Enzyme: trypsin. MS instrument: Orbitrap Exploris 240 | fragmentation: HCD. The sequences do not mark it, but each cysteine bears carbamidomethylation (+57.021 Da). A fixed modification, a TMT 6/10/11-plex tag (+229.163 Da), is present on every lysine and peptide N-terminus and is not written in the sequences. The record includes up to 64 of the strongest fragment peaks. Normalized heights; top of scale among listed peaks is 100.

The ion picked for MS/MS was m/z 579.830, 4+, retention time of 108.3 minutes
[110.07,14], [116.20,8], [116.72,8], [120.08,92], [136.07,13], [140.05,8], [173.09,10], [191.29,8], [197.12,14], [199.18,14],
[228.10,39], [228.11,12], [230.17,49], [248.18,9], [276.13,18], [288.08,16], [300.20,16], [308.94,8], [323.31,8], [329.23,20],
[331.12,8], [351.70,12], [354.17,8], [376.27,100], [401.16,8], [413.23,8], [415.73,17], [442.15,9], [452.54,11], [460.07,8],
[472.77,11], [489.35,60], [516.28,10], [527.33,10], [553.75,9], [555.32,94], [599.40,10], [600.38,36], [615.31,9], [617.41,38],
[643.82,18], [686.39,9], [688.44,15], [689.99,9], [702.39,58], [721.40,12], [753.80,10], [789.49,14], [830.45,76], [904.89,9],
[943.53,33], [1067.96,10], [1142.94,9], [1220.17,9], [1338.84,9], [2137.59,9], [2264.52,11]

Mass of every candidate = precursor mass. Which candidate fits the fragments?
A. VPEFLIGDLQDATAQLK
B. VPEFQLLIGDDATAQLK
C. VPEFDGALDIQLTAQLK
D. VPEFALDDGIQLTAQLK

Answer: B, VPEFQLLIGDDATAQLK.

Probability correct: 99%
Assigned peaks: 376.27 = y1; 555.32 = b3; 120.08 = F immonium; 830.45 = b5; 489.35 = y2; 702.39 = b4; 230.17 = whole tag; 617.41 = y3; 600.38 = y3-NH3; 943.53 = b6; 329.23 = b1; 276.13 = FQ internal; 288.08 = GDD internal; 688.44 = y4; 789.49 = y5; 527.33 = a3; 599.40 = y3-H2O; 173.09 = AT internal; 615.31 = PEFQL internal; 401.16 = IGDD internal